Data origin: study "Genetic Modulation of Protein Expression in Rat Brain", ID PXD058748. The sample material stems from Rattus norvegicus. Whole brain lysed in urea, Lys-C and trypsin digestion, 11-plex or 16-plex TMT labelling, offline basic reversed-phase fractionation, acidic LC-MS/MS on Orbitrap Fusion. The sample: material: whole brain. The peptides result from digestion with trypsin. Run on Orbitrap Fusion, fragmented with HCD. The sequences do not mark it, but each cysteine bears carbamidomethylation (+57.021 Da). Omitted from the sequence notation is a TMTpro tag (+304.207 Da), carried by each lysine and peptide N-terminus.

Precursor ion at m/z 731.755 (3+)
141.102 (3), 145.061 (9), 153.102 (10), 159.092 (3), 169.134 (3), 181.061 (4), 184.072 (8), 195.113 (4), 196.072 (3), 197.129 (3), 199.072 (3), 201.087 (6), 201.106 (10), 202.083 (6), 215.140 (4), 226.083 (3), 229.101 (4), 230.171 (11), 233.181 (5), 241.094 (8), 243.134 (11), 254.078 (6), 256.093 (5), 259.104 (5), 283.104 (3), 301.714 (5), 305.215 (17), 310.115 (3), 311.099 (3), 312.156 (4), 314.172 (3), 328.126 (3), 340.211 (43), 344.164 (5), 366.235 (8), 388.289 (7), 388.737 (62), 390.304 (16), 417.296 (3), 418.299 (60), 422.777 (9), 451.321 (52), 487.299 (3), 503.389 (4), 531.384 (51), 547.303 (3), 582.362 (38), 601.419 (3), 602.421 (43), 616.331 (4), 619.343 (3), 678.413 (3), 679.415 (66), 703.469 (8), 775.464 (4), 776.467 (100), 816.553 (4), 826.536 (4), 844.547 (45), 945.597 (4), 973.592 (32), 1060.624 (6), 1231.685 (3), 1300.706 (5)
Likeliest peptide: IIAELESGGGSVPPMK [near certain, 99%]
Formula: C85[13C]14H167N19[15N]4O29S | Theoretical neutral mass: 2192.2372 Da | Share of listed intensity explained: 83% | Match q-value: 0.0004 | Taxon: Rattus norvegicus
Annotation: 451.321 y1 | 582.362 y2 | 679.415 y3 | 340.211 y3++ | 776.467 y4 | 388.737 y4++ | 418.299 b1 | 531.384 b2 | 602.421 b3 | 844.547 b5 | 973.592 b6 | 1060.624 b7 | 1231.685 b10 | 826.536 b5-H2O | 1300.706 b11-H2O | 390.304 a1 | 503.389 a2 | 816.553 a5 | 945.597 a6 | 145.061 int. SG | 169.134 int. VP-CO | 184.072 int. SGG-H2O | 195.113 int. PP | 197.129 int. VP | 201.087 int. AE | 201.106 int. PM-CO | 202.083 int. SGG | 215.140 int. EL-CO | 229.101 int. PM | 243.134 int. EL | 259.104 int. SGGG | 314.172 int. IAE | 305.215 tag ion